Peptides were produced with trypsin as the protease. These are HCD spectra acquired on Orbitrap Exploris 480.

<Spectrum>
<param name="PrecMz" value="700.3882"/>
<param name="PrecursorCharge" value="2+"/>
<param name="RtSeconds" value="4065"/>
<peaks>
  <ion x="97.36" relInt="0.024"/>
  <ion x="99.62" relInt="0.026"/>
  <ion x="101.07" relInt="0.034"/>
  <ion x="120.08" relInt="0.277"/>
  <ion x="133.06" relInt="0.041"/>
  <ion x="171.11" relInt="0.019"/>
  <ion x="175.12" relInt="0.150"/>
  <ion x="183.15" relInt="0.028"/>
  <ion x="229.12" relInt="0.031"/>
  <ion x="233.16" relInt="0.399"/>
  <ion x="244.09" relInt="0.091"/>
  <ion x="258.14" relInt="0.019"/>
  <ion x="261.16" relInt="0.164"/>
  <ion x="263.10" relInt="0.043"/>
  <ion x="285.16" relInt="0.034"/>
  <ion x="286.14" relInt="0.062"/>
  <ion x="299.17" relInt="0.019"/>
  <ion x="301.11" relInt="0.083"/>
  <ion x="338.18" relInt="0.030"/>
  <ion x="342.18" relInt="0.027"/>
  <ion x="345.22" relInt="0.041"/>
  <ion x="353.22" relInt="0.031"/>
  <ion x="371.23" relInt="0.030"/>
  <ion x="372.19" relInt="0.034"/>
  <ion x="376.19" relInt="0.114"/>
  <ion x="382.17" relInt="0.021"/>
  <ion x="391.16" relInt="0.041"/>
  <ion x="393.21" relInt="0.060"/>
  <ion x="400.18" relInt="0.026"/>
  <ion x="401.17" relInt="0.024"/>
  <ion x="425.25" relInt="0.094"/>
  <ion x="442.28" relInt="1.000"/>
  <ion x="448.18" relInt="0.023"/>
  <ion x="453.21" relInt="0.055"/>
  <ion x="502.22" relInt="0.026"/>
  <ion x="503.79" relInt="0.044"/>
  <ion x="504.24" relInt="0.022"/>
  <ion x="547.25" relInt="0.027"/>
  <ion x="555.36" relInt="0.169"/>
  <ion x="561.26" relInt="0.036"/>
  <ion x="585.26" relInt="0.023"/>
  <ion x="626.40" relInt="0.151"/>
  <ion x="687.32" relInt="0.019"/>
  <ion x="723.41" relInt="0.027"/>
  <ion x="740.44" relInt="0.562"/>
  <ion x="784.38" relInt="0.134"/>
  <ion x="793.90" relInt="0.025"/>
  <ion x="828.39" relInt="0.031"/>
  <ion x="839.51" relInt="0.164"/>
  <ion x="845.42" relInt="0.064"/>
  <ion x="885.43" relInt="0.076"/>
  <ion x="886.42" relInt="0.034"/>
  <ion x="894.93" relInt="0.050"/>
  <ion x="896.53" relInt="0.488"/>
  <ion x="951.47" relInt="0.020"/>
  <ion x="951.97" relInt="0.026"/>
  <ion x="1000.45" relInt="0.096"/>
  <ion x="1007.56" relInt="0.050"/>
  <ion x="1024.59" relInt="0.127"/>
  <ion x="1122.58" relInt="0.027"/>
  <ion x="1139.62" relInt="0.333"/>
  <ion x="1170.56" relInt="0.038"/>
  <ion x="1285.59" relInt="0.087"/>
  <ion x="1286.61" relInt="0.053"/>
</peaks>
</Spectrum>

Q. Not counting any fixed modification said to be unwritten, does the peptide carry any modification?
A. No.

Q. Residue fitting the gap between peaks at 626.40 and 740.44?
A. Peak-to-peak difference 114.04; matches asparagine (N), residue mass 114.04.

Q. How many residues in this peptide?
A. 13 residues.

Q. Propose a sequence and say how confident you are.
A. LFDQGVNAIPGIR (99%)

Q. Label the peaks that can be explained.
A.
- 101.07: imm(Q)
- 120.08: imm(F)
- 171.11: int. GI
- 175.12: y1
- 233.16: a2
- 244.09: int. DQ
- 261.16: b2
- 263.10: int. FD
- 285.16: int. QGV
- 299.17: int. NAI
- 301.11: int. DQG
- 342.18: int. GVNA
- 345.22: y3
- 376.19: b3
- 391.16: int. FDQ
- 400.18: int. DQGV
- 425.25: y4-NH3
- 442.28: y4
- 448.18: int. FDQG
- 504.24: b4
- 555.36: y5
- 561.26: b5
- 626.40: y6
- 723.41: y7-NH3
- 740.44: y7
- 828.39: b8-NH3
- 839.51: y8
- 845.42: b8
- 896.53: y9
- 1007.56: y10-NH3
- 1024.59: y10
- 1122.58: y11-NH3
- 1139.62: y11

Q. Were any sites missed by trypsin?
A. No.